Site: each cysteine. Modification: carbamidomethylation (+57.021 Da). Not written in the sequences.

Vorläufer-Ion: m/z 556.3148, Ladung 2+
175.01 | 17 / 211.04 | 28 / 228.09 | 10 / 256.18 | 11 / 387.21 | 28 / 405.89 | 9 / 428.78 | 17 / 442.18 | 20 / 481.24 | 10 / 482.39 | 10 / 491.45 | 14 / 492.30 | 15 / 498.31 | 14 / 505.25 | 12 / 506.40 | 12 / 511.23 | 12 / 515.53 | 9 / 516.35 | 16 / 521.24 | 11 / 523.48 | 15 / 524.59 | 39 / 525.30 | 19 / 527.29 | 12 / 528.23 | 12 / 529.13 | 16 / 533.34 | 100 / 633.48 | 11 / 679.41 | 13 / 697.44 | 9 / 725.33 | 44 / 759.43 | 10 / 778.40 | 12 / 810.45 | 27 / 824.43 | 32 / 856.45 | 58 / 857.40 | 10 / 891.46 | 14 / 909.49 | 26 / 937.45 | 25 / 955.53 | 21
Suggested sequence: RVPGAS(fo)EVIR 90%
Modified residues: formylation on S6
Molecular formula: C47H82N16O15
Matched intensity: 43%
Backbone bonds with an ion: 8 of 9
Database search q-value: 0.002
Measured neutral mass: 1110.615 Da
Order taken from the database: G4-A5
Assigned peaks:
175.01	y1
387.21	y3
516.35	y4
759.43	y7
856.45	y8
428.78	y8++
955.53	y9
256.18	b2
481.24	b5
725.33	b7
824.43	b8
937.45	b9
498.31	y4-H2O
228.09	a2
909.49	a9
857.40	y8 isotope

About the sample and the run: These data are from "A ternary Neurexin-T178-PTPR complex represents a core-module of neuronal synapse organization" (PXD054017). Species listed for the study: Mus musculus and Rattus norvegicus. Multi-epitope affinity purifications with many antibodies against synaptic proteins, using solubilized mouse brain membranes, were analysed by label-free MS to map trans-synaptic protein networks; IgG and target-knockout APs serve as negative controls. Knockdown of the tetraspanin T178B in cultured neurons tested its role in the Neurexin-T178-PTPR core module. Proteins were subjected to digestion with trypsin. Acquired with CID fragmentation. Expect fragment mass errors of up to 0.5 m/z.